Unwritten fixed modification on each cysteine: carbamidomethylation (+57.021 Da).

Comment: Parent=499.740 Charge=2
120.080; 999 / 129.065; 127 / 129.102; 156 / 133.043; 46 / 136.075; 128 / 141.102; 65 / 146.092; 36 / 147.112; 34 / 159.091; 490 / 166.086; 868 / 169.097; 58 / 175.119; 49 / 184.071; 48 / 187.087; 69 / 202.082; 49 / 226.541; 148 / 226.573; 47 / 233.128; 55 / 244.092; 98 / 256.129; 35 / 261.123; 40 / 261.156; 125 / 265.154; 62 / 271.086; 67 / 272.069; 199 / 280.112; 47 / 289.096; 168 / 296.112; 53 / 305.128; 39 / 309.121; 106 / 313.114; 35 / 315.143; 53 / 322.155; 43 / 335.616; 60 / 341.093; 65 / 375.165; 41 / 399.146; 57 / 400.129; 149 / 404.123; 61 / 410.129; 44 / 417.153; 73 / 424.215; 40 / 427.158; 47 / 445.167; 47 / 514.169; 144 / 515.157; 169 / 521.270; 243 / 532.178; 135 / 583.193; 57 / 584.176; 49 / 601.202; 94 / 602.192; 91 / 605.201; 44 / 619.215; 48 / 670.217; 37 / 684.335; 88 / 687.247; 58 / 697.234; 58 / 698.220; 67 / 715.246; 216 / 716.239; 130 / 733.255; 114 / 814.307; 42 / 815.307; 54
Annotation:
y1: 147.11
y2: 261.16
y3: 424.22
y4: 521.27
y5: 684.34
b2: 129.07
b3: 315.14
y1-H2O: 129.10
Imm-Y: 136.08
Imm-W: 159.09
Candidate sequences:
* GAWYPYNK 85%
* another sequence or form 15%
Modified residues: none; Formula: C49H63N11O12; Theoretical neutral mass: 997.4658 Da; Explained intensity: 20%; Precursor neutral mass: 997.465 Da; Termini: one end was not made by the enzyme

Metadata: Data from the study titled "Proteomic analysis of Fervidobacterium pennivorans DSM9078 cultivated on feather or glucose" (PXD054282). The biological source of the sample is Fervidobacterium pennivorans DSM 9078. Sample conditions: strain: DSM 9078; genome: CP003260. Protease: trypsin. Measurements were performed with Orbitrap Exploris 480 as the instrument.